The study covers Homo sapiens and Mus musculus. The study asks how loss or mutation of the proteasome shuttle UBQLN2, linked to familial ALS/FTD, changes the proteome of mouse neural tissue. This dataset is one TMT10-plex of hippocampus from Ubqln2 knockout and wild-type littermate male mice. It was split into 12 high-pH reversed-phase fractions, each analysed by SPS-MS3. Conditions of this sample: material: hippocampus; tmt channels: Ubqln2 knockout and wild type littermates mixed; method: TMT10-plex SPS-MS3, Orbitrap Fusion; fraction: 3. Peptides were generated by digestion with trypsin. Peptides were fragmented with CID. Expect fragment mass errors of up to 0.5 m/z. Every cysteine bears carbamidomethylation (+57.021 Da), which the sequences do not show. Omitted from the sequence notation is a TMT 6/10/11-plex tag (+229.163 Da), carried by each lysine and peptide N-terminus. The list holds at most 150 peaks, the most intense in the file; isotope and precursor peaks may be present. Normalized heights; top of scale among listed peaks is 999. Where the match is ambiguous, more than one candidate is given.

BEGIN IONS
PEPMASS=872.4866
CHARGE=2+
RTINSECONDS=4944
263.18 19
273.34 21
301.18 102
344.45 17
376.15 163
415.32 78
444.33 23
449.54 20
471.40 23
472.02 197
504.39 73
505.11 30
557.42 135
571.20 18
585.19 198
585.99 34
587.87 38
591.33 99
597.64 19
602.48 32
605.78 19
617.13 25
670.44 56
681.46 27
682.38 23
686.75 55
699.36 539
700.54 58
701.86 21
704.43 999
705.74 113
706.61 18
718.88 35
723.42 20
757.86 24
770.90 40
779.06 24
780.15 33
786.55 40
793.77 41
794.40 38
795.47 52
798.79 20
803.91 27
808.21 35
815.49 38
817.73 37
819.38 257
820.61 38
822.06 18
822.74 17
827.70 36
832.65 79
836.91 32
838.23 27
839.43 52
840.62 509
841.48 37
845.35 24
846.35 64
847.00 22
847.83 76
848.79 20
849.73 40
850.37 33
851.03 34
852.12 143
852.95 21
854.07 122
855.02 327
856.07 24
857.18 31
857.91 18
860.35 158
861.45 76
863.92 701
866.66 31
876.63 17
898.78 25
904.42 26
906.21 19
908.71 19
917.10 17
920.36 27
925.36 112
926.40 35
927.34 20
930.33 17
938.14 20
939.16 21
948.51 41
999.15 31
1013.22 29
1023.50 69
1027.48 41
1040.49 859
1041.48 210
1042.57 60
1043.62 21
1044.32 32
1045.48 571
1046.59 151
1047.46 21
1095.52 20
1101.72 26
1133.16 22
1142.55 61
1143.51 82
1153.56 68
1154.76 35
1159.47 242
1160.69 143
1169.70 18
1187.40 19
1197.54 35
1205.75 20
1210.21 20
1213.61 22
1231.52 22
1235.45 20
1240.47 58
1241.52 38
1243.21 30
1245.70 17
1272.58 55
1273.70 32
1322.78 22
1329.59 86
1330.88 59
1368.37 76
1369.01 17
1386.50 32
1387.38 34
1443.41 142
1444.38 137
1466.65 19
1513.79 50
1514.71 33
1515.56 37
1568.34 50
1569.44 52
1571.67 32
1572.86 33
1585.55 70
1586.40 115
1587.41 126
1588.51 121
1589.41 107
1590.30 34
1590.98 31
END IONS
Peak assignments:
mz,ion
376.15,y1 +K
504.39,y2 +Q
591.33,y3 +S
704.43,y4 +L
819.38,y5 +D
948.51,y6 +E
1045.48,y7 +P
1159.47,y8 +N
1272.58,y9 +I
1329.59,y10 +G
1443.41,y11 +N
301.18,b1 +A
472.02,b3 +NG
585.19,b4 +I
699.36,b5 +N
925.36,b7 +PE
1040.49,b8 +D
1153.56,b9 +L
1240.47,b10 +S
1027.48,y7-H2O
557.42,a4
700.54,b5 isotope
926.40,b7 isotope
1041.48,b8 isotope
1046.59,y7 isotope
1241.52,b10 isotope
1273.70,y9 isotope
1444.38,y11 isotope
Match: ANGINPEDLSQK, probability 99%
Formula: C69[13C]8H128N18[15N]2O25
Mass error: +1.0 ppm
Share of listed intensity explained: 47%
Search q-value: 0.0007
Neutral mass: 1742.959 Da